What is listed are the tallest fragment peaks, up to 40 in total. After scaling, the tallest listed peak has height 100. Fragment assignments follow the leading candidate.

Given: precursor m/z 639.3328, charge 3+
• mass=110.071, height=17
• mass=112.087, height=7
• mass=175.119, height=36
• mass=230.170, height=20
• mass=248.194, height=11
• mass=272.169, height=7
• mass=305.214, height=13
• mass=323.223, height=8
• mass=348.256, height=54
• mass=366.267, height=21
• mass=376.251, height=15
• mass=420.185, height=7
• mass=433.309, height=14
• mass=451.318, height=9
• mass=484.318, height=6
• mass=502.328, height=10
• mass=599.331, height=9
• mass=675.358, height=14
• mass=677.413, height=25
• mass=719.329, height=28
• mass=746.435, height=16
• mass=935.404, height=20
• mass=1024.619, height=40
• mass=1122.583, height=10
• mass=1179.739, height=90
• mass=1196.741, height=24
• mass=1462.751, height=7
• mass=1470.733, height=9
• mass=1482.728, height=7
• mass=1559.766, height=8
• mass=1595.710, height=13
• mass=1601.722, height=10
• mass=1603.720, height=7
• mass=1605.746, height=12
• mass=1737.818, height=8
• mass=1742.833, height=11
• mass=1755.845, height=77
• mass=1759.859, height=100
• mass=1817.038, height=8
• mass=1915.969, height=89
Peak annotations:
mz,ion
175.12,y1
719.33,y7
935.40,y9
1482.73,y11
599.33,b5(2+)
1915.97,p
112.09,Imm-R-17
305.21,cleaved tag
Match: [TMTpro]-EK[TMTpro]DTDSTGSPDR
Confidence: fairly high, 90%
Mods: a TMTpro tag on the N-terminus and a TMTpro tag on K2
Elemental formula: C66[13C]14H132N18[15N]4O31
Precursor mass error: -0.7 ppm
Share of listed intensity explained: 23%
Backbone bonds with an ion: 4 of 11
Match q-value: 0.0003

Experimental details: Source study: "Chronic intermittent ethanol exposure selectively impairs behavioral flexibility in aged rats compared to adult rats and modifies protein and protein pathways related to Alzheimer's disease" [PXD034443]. Material from Rattus norvegicus was analysed. The sample: material: hippocampus; time: aged (70 weeks old at start); extract: phosphopeptide enrichment; tmt mix: ethanol gavage and water gavage rats; fraction: 5. Digest: trypsin. Spectrometer: Q Exactive HF.